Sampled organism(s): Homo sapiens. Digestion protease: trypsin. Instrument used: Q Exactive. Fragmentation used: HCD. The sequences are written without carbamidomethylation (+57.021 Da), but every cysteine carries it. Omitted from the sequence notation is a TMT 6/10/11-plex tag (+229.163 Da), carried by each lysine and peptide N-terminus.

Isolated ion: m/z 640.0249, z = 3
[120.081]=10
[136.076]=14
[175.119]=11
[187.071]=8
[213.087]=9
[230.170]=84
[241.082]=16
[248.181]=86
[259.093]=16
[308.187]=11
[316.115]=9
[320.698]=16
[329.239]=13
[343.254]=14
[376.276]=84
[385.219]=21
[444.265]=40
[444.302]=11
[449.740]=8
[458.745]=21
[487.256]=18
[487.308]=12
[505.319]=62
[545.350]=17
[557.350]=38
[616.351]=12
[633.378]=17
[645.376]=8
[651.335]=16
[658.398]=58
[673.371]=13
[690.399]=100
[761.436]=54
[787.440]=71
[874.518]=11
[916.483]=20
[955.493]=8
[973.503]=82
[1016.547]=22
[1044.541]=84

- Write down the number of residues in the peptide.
  14 residues in total.

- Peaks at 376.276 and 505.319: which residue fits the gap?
  The spacing comes out at 129.043. That corresponds to glutamate (E), residue mass 129.043.

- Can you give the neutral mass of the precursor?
  With 1.00728 as the proton mass, (m/z − 1.00728) × 3 = 1917.053 Da.

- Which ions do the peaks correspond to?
  y(1) = 376.28, y(2) = 505.32, y(3) = 633.38, y(4) = 690.40, y(5) = 761.44, y(6) = 874.52, b(1) = 329.24, b(2) = 444.27, b(3) = 557.35, b(4) = 658.40, b(5) = 787.44, b(6) = 916.48, b(7) = 973.50, b(8) = 1044.54, y(2)-18 = 487.31, y(3)-17 = 616.35, y(3)-18(2+) = 308.19, y(4)-17 = 673.37, b(7)-18 = 955.49, a(8) = 1016.55, int(EG) = 187.07, int(EE-18) = 241.08, int(EE) = 259.09, int(EEG) = 316.12, tag ion = 230.17

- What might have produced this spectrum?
  VDLTEEGALAGQEK
ID confidence: high, 99%
Could also be: none

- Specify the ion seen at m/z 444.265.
  Peak at m/z 444.265, assigned b(2): the first 2 residues (VD), charge 1+.

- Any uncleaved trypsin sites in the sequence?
  Count: 0.

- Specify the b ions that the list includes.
  b1, b2, b3, b4, b5, b6, b7 and b8.

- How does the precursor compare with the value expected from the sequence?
  From the calculated m/z, 640.0226, an error of +3.5 ppm follows.